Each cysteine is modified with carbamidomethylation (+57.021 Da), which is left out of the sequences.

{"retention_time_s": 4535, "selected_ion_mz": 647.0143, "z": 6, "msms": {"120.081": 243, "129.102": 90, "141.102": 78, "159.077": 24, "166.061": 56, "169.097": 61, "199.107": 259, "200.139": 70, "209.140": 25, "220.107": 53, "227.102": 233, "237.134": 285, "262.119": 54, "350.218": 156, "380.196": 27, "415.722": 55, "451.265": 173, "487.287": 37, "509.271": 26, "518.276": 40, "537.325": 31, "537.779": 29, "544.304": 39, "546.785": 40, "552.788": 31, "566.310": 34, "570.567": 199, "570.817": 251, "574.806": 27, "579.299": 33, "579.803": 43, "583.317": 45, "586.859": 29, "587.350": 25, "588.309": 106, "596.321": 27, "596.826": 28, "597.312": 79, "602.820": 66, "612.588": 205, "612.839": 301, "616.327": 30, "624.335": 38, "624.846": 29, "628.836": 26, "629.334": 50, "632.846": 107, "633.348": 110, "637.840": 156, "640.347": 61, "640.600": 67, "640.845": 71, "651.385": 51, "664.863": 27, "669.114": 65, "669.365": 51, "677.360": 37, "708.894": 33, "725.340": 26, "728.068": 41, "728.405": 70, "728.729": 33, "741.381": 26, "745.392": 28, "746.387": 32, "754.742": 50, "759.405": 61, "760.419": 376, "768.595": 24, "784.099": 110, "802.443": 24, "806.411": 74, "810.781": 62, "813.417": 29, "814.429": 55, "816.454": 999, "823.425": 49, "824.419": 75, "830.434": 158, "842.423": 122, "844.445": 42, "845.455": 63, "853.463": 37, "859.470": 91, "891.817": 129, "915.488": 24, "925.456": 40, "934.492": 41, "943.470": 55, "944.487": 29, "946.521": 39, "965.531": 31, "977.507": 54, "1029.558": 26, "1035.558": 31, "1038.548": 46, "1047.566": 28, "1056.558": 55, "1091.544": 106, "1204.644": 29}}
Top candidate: KSQSLTNAFNLPEPAPPRPSLSQDEVKAETIRSLR - fairly confident, 90%
Modifications: none
Error: -1.9 ppm
Cleavages seen: 14 of 34
From protein: Synapsin-1 (SYN1, P17600)
Location: 662-696
Ions assigned: [(120.081, "imm. F"), (199.107, "b2-NH3"), (415.722, "b8++"), (537.325, "y9++"), (544.304, "b5"), (586.859, "y10++"), (602.820, "b11++"), (651.385, "y11++"), (708.894, "y12++"), (728.068, "y19+++"), (728.405, "y19+++ isotope"), (741.381, "b7-H2O"), (759.405, "b7"), (760.419, "y20+++"), (784.099, "y21+++"), (802.443, "a8"), (813.417, "b8-NH3"), (830.434, "b8"), (859.470, "y23+++"), (891.817, "y24+++"), (977.507, "b9"), (1091.544, "b10"), (1204.644, "b11")]

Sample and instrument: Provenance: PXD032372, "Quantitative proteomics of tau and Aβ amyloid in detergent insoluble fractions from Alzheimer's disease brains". This one is from Homo sapiens. Recorded for this sample: material: frontal cortex; clinical group: Alzheimer's disease. Enzymatic digestion was performed using Lys-N. Mass spectrometer: Orbitrap Eclipse. Fragmentation method: HCD.